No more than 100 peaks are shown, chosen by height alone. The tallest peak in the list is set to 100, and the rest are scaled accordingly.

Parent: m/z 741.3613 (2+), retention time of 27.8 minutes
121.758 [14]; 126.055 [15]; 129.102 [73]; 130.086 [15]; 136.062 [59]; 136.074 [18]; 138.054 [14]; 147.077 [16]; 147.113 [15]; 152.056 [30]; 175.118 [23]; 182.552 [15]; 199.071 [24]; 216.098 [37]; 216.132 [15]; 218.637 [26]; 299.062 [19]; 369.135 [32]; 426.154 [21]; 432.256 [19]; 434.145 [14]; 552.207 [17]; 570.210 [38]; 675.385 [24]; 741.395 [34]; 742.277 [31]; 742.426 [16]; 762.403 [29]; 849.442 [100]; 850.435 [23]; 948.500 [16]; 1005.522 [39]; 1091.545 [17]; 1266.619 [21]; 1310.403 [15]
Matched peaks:
ion	m/z
y(1)	175.12
b(2)-NH3	199.07
b(2)	216.10
y(4)	432.26
y(7)	675.39
y(8)	762.40
y(9)	849.44
y(10)	948.50
y(11)	1005.52
y(14)	1266.62
Match: QSSSSGVSSATAGISR 99%
Mods: none
Monoisotopic mass: 1480.7118 Da
Matched intensity: 35%
Cleavages seen: 8 of 15
Neutral mass: 1480.708 Da
Stretches of unproven order: Q1-S2, A10-A12, G13-S15

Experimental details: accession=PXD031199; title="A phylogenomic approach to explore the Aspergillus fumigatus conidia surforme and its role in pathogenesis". Conditions of this sample: material: conidial surface peptides (trypsin shaving); medium: potato dextrose agar. The protease used was trypsin. The mass spectrometer used for acquisition was Q Exactive HF.